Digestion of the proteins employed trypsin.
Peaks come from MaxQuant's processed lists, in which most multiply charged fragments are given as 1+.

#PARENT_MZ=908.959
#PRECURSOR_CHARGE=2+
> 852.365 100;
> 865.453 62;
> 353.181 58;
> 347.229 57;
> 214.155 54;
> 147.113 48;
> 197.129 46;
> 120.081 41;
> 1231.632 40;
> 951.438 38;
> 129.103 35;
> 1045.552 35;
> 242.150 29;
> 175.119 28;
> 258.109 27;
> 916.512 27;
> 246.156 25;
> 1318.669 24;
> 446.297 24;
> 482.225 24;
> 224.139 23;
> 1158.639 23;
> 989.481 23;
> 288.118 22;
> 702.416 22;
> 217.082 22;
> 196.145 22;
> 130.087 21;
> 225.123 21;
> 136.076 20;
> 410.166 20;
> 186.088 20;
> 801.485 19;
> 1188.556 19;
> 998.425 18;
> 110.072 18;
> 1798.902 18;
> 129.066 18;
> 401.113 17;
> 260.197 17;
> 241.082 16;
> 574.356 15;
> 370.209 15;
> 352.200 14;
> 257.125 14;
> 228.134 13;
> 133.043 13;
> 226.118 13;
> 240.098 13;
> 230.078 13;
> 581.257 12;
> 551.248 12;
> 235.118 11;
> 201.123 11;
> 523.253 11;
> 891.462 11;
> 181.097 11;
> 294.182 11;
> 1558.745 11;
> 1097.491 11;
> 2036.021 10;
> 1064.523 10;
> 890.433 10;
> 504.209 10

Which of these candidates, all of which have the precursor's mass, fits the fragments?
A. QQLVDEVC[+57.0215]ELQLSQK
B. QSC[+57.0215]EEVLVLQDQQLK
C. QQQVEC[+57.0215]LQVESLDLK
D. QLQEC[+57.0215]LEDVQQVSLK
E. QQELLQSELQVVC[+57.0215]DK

Option D. Matched b and y ions by option: 3 for A, 2 for B, 3 for C, 13 for D and 3 for E.

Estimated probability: 99%
Annotation: y1 (147.113), y2 (260.197), y3 (347.229), y4 (446.297), y5 (574.356), y6 (702.416), y7 (801.485), y8 (916.512), y9 (1045.552), y10 (1158.639), y11 (1318.669), b2 (242.150), b3 (370.209), y1-H2O (129.103), y1-NH3 (130.087), y13-NH3 (1558.745), b2-H2O (224.139), b2-NH3 (225.123), b3-H2O (352.200), b3-NH3 (353.181), b4-NH3 (482.225), b8-H2O (998.425), b9-H2O (1097.491), a2 (214.155), SL internal (201.123), VQ internal (228.134), QE-H2O internal (240.098), QQ internal (257.125), QE internal (258.109), C(cam) immonium (133.043)